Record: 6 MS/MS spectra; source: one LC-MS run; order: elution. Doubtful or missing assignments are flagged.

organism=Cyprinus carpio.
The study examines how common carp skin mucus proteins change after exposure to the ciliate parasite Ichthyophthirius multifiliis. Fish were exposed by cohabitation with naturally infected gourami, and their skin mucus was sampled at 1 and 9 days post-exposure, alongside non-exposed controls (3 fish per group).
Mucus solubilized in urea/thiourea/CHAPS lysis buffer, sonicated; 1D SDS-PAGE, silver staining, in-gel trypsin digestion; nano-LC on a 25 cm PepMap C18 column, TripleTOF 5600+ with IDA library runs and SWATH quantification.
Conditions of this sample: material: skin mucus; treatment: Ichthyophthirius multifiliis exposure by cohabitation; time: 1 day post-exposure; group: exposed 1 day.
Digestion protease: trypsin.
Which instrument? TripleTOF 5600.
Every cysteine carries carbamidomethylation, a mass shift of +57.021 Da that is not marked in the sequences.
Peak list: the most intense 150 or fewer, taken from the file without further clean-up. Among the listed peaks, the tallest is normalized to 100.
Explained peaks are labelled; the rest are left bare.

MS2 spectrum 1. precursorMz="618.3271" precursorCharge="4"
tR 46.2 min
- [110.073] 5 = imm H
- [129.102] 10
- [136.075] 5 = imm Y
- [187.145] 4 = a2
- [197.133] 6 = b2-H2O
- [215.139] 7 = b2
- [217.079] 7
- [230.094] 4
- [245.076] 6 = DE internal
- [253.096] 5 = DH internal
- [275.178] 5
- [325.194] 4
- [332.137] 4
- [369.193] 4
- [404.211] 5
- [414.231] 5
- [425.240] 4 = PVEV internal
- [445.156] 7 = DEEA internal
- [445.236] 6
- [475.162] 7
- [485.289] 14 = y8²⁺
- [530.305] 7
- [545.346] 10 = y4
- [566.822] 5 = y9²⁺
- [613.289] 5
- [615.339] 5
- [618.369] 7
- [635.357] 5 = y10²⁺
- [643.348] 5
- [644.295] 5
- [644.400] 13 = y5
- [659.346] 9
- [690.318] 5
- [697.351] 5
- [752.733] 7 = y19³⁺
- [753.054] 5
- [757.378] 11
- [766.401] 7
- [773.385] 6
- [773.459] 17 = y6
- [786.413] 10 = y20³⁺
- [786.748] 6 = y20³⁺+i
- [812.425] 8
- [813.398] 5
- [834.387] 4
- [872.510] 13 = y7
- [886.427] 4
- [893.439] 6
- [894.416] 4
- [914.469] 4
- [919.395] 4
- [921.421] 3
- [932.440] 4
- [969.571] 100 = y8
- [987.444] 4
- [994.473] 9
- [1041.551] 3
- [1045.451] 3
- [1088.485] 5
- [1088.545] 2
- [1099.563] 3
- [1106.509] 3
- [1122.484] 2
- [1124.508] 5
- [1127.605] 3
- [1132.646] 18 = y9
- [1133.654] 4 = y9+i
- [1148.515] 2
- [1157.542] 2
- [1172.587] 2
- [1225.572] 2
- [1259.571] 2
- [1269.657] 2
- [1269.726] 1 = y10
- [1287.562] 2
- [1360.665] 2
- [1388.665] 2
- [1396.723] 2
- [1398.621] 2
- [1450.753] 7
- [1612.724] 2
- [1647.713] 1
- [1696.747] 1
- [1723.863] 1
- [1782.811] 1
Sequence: LTDEEALKVSDHYPVEVELKR (90%)
PTMs: none; Bonds covered: 9 of 20; Residues the ladder does not order: D3-D11, E18-R21

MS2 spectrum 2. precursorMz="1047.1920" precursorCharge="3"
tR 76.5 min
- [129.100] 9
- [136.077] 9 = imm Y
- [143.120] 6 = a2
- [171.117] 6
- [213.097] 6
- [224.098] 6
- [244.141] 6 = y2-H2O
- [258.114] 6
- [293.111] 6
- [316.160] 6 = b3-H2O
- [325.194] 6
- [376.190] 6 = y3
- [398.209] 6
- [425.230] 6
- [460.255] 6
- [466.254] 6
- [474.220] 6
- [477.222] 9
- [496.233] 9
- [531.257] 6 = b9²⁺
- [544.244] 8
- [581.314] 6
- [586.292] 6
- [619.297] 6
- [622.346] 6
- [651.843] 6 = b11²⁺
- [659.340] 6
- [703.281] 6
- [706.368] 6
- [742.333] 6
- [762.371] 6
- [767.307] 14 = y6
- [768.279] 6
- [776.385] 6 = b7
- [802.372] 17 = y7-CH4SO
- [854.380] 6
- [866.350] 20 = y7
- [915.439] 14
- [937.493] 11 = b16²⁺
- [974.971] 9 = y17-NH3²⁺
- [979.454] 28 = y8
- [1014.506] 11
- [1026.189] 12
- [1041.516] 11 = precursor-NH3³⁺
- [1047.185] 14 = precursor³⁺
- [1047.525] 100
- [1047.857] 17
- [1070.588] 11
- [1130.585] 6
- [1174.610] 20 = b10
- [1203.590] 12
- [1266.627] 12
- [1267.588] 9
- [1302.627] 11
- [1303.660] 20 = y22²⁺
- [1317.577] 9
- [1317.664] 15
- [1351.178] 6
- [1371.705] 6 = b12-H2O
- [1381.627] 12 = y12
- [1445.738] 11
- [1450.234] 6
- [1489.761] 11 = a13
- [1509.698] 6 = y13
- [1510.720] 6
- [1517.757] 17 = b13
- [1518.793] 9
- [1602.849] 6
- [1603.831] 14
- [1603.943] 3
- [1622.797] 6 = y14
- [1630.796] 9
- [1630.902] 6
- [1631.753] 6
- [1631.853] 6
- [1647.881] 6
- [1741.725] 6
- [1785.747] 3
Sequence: AVYEAELRELQSQIKDTSVIVEM(ox)DNSR (99%)
PTMs: oxidation on M23; Bonds covered: 13 of 26; Residues the ladder does not order: A1-A5, E6-L7, R8-E9, S12-Q13, T17-V19, E22-D24, N25-R27

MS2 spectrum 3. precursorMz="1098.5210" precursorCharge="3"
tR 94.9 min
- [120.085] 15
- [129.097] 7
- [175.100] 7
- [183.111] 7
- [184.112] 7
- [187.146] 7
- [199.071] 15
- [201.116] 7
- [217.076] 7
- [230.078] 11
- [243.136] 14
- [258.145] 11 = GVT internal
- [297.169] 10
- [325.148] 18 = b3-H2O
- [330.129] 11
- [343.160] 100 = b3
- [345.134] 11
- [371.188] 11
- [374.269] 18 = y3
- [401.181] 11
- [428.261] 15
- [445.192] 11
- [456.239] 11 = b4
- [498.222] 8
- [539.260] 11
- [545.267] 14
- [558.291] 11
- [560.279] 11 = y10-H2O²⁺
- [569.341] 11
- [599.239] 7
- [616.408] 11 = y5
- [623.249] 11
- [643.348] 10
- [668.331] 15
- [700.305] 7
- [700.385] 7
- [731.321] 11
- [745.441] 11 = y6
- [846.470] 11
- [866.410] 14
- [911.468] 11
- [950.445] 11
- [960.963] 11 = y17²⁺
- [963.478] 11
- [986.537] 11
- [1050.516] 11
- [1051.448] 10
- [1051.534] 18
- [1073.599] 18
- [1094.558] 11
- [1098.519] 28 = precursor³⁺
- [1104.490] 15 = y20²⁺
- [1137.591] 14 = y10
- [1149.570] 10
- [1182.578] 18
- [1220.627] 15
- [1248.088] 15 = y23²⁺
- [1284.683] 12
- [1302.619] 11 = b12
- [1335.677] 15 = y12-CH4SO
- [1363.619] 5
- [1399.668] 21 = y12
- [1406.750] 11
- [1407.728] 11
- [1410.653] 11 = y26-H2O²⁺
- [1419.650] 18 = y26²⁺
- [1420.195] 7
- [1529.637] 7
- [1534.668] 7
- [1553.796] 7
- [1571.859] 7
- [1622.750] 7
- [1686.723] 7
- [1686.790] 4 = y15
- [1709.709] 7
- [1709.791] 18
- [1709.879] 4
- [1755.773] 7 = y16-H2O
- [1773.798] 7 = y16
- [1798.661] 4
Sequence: LNDILTEMGVTDAFSDTADFSGM(ox)TEELKVK (90%)
PTMs: oxidation on M23; Bonds covered: 13 of 29; Residues the ladder does not order: L1-D3, L5-E7, M8-V10, T11-D12, D16-A18, D19-F20, S21-T24, E26-L27, K28-K30

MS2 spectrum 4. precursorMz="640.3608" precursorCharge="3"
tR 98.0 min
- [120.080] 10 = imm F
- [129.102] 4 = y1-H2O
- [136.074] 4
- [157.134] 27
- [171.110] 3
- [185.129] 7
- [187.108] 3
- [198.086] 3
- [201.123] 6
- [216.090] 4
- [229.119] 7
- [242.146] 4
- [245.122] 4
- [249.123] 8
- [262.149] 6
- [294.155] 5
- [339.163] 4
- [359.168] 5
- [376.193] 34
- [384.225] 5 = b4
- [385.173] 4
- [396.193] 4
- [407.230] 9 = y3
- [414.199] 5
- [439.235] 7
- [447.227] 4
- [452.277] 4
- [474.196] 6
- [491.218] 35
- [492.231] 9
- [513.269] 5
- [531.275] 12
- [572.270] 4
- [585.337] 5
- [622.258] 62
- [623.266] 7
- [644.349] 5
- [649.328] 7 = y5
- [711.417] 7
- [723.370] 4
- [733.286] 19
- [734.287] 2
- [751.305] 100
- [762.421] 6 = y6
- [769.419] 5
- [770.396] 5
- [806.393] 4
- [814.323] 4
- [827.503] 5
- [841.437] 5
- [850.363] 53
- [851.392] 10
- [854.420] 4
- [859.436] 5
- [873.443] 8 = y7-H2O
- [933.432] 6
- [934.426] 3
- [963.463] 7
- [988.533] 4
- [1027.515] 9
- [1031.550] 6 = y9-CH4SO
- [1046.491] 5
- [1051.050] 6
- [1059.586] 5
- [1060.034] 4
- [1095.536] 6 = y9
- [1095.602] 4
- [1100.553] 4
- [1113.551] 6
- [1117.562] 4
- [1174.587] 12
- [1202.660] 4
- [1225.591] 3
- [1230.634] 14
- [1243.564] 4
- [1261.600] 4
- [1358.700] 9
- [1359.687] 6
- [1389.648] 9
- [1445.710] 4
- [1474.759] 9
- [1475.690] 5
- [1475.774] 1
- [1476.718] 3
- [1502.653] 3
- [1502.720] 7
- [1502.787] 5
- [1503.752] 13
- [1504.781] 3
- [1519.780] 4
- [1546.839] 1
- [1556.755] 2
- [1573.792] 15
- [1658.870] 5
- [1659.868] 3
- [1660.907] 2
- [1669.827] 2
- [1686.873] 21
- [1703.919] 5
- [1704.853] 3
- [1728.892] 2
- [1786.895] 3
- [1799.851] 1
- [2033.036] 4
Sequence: AALQITLLGFEINQIM(ox)K (90%)
PTMs: oxidation on M16; Bonds covered: 5 of 16; Residues the ladder does not order: A1-Q4, I5-L8, G9-E11, N13-Q14, I15-K17

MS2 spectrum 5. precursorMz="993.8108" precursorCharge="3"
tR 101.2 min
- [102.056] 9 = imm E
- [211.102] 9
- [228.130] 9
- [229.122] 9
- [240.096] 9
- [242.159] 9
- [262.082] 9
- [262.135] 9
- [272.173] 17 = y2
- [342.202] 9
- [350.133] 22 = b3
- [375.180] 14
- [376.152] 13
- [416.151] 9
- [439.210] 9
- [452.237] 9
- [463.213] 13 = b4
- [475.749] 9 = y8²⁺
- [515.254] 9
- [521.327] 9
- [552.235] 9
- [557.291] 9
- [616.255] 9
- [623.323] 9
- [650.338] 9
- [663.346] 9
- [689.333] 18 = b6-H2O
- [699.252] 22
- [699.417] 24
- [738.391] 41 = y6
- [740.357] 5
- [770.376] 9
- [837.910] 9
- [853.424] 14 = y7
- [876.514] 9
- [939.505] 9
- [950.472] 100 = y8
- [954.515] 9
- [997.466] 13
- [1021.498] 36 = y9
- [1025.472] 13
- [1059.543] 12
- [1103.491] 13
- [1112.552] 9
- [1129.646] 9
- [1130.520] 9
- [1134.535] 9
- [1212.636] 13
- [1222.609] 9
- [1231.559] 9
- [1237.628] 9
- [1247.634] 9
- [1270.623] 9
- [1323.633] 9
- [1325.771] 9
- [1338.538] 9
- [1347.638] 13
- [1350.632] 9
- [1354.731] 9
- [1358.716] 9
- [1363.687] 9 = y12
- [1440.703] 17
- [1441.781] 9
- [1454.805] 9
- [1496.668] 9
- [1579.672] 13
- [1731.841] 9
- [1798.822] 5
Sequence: SDFIMLNLVHETTDDNLAPDGFYVPR (90%)
PTMs: none; Bonds covered: 8 of 25; Residues the ladder does not order: S1-F3, M5-D14, D15-L17, G21-V24, P25-R26

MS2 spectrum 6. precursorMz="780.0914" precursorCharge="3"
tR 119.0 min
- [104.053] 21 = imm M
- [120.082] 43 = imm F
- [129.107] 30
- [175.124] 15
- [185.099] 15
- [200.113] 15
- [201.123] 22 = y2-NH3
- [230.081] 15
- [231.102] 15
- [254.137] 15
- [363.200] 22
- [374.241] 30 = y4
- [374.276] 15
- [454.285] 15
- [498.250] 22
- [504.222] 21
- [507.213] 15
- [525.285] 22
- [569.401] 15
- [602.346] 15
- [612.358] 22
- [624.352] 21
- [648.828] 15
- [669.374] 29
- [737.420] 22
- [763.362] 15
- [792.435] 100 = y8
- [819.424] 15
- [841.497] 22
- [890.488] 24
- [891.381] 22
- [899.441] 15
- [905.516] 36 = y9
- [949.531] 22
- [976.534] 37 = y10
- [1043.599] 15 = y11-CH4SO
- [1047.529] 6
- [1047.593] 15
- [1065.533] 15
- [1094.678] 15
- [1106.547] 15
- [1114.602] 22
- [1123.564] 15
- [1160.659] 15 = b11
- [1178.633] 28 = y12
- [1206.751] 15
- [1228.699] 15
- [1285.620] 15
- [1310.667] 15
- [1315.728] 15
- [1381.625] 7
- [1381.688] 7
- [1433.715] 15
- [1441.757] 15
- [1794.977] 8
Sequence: GKNIFFSPVGIAMALSM(ox)LAVGAK (60%)